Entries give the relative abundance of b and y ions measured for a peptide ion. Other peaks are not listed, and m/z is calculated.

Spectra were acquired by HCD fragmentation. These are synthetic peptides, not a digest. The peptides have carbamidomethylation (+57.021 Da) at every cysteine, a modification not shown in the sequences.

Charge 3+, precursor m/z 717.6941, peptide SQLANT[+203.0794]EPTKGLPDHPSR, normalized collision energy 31
```text
[175.1190,4] "y1"
[216.0979,69] "b2"
[329.1819,24] "b3"
[354.6748,5] "y6++"
[359.2037,19] "y3"
[400.2191,4] "b4"
[496.2627,100] "y4"
[602.8253,20] "y11++"
[708.3423,31] "y6"
[878.4479,25] "y8"
[911.9501,15] "y15++"
[968.4922,5] "y16++"
[1204.6433,40] "y11"
[1333.6859,6] "y12"
```

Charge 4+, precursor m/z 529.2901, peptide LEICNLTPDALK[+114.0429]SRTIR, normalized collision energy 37
```text
[175.1190,10] "y1"
[243.1339,13] "b2"
[288.2030,1] "y2"
[356.2180,4] "b3"
[389.2507,2] "y3"
[424.2457,8] "y10+++"
[437.7645,2] "y6++"
[494.3065,3] "y7++"
[516.2487,3] "b4"
[529.8251,48] "y8++"
[587.3386,23] "y9++"
[630.2916,9] "b5"
[635.8649,100] "y10++"
[686.3888,7] "y11++"
[742.9308,1] "y12++"
[743.3756,3] "b6"
[799.9523,2] "y13++"
[879.9676,1] "y14++"
```

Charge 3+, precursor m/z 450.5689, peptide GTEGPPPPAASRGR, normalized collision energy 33
```text
[159.0764,14] "b2"
[175.1190,2] "y1"
[232.1404,1] "y2"
[288.1190,2] "b3"
[345.1405,2] "b4"
[357.7039,18] "y7++"
[406.2303,81] "y8++"
[454.7567,100] "y9++"
[503.2831,39] "y10++"
[531.7938,66] "y11++"
[596.3151,20] "y12++"
[617.3478,1] "y6"
[714.4006,12] "y7"
[811.4533,20] "y8"
[908.5061,12] "y9"
```

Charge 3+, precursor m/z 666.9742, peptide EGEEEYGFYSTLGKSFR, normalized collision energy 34
```text
[175.1190,15] "y1"
[187.0713,30] "b2"
[297.6715,3] "y5++"
[316.1139,14] "b3"
[322.1874,8] "y2"
[354.2136,7] "y6++"
[404.7374,12] "y7++"
[409.2194,33] "y3"
[445.1565,6] "b4"
[448.2534,28] "y8++"
[529.7851,51] "y9++"
[537.3143,16] "y4"
[574.1991,2] "b5"
[594.3358,100] "y5"
[603.3193,23] "y10++"
[631.8300,74] "y11++"
[707.4199,47] "y6"
[713.3617,44] "y12++"
[777.8830,10] "y13++"
[794.2839,2] "b7"
[808.4676,44] "y7"
[842.4043,6] "y14++"
[895.4996,96] "y8"
[906.9256,1] "y15++"
[935.4363,2] "y16++"
[941.3523,1] "b8"
[1058.5629,55] "y9"
[1205.6313,9] "y10"
[1262.6528,20] "y11"
[1425.7162,4] "y12"
```

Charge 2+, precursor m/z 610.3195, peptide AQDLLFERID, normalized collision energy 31
```text
[200.1030,54] "b2"
[247.1288,3] "y2"
[315.1299,69] "b3"
[403.2299,16] "y3"
[428.2140,16] "b4"
[532.2725,26] "y4"
[541.2980,3] "b5"
[679.3409,94] "y5"
[792.4250,78] "y6"
[905.5091,43] "y7"
[973.5101,3] "b8"
[1020.5360,100] "y8"
```

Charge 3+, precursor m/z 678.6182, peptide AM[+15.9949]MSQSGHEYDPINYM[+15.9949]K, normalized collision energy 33
```text
[147.1128,20] "y1"
[219.0798,100] "b2"
[294.1482,30] "y2"
[350.1203,9] "b3"
[391.1993,10] "y6++"
[437.1523,3] "b4"
[457.2115,25] "y3"
[571.2545,29] "y4"
[627.2317,6] "b11++"
[663.2952,9] "y10++"
[684.3385,4] "y5"
[691.8059,6] "y11++"
[735.3219,11] "y12++"
[781.3913,65] "y6"
[789.3216,3] "b14++"
[842.8672,27] "y14++"
[896.4182,10] "y7"
[908.3875,44] "y15++"
[981.9052,2] "y16++"
[1059.4816,12] "y8"
[1188.5242,7] "y9"
[1253.4562,3] "b11"
[1382.6045,2] "y11"
[1469.6366,2] "y12"
```

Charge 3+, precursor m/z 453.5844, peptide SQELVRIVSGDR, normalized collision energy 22
```text
[175.1190,2] "y1"
[216.0979,17] "b2"
[345.1405,4] "b3"
[357.2007,3] "b6++"
[401.7301,4] "y7++"
[413.7427,2] "b7++"
[434.1994,8] "y4"
[451.2643,9] "y8++"
[507.8064,18] "y9++"
[533.2678,2] "y5"
[572.3276,100] "y10++"
[636.3569,2] "y11++"
[646.3519,1] "y6"
[826.4781,1] "b7"
```

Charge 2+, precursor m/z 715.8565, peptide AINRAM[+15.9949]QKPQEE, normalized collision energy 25
```text
[185.1284,2] "b2"
[405.1616,3] "y3"
[455.2725,5] "b4"
[465.2529,1] "b8++"
[502.2144,100] "y4"
[513.7793,6] "b9++"
[526.3096,4] "b5"
[577.8086,21] "b10++"
[623.7959,5] "y10++"
[630.3093,10] "y5"
[642.3299,54] "b11++"
[673.3450,8] "b6"
[758.3679,3] "y6"
[801.4036,12] "b7"
[929.4985,74] "b8"
[1026.5513,2] "b9"
```